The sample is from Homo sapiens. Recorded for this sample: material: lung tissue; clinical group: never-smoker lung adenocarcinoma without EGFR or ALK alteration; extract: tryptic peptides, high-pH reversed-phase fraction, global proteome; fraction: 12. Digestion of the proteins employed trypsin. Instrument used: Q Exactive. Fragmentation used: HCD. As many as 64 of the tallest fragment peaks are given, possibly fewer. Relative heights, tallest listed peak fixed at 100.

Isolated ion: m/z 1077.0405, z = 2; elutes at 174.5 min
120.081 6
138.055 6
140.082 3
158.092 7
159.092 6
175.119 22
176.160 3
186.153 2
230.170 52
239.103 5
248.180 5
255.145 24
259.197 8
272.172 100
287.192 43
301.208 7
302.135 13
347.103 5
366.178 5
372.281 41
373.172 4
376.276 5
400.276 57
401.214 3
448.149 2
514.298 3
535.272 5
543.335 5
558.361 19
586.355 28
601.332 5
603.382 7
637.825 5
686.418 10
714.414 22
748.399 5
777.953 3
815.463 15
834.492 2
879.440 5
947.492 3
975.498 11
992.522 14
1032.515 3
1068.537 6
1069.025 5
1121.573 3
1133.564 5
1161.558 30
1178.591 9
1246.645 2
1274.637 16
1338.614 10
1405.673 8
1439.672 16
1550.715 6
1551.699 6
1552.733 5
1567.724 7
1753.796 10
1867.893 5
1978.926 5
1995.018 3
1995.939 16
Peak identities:
272.17  y_2
400.28  b_2
230.17  cleaved tag
287.19  b_1
372.28  a_2
1161.56  b_8
586.36  b_3
255.15  y_2-NH3
714.41  b_4
175.12  y_1
558.36  a_3
1439.67  y_12
1274.64  b_9
815.46  b_5
992.52  y_8
975.50  b_6
1338.61  y_11
1753.80  y_14
686.42  a_4
1178.59  y_10
1405.67  b_10
259.20  a_1
158.09  y_1-NH3
1567.72  y_13
120.08  immonium F
1068.54  p-NH3^2+
159.09  immonium W
601.33  y_5
748.40  y_6
347.10  internal C(cam)GE
1133.56  a_8
879.44  y_7
947.49  a_6
1032.52  b_7
401.21  y_3
1121.57  y_9
514.30  y_4
1246.65  a_9
448.15  internal TC(cam)GE
Match: (tmt)-GLWQTC(cam)GELMFSLEPR, 0.99
Modified residues: a TMT 6/10/11-plex tag on the N-terminus and carbamidomethylation on C6
Formula: C93[13C]4H150N23[15N]O27S2
Theoretical neutral mass: 2152.0648 Da
Precursor mass error: +0.8 ppm
Bond coverage: 15 of 15
Source protein: Dipeptidyl peptidase 3 (DPP3, Q9NY33)
Residues: 142-157
Measured neutral mass: 2152.066 Da
Order not fixed by the main ion series: none